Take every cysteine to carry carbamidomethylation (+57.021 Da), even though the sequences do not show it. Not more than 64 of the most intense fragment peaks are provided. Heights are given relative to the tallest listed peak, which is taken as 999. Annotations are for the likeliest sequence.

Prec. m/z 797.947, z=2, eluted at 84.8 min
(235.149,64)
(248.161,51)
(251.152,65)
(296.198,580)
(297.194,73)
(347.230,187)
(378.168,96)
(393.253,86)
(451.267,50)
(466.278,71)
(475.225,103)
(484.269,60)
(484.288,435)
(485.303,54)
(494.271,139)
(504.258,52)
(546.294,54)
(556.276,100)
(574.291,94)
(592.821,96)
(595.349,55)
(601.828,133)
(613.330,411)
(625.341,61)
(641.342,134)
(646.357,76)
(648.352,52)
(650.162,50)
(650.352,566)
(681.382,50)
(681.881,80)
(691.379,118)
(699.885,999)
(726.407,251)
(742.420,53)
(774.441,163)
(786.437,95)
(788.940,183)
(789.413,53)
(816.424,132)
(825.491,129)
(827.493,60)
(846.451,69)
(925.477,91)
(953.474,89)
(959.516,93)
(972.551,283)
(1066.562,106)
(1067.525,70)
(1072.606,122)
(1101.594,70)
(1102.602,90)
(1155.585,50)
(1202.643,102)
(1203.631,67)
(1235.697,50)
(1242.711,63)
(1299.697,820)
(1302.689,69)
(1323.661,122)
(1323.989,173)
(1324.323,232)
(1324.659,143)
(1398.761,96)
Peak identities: int HL at 251.152 | b3 at 296.198 | y3 at 347.230 | int TEF at 378.168 | b4 at 393.253 | y4-18 at 466.278 | y4 at 484.288 | int PTEFV at 574.291 | y10-18(2+) at 592.821 | y10(2+) at 601.828 | y5 at 613.330 | y11-18(2+) at 641.342 | y11(2+) at 650.352 | b12(2+) at 681.382 | b12(2+) M+1 at 681.881 | y12-17(2+) at 691.379 | y12(2+) at 699.885 | y6 at 726.407 | precursor-18(2+) at 788.940 | y7 at 825.491 | y8 at 972.551 | y9 at 1101.594 | y9 M+1 at 1102.602 | y10 at 1202.643 | y11 at 1299.697 | y12 at 1398.761
Likeliest peptide: PVVPTEFVLEHLSK
Confidence: 0.99
Chemical formula: C75H119N17O21
Calculated mass: 1593.8766 Da
Explained intensity: 66%
Bonds covered: 11 of 13
Neutral mass: 1593.879 Da
Peptide ends: one end was not made by the enzyme
Residues the ladder does not order: P1-V2, S13-K14

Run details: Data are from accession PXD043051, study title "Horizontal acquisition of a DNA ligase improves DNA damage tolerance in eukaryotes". This one is from Adineta vaga. Sample details: material: whole animal soluble protein extract. Cleaved with trypsin. Analysis was carried out on timsTOF Pro.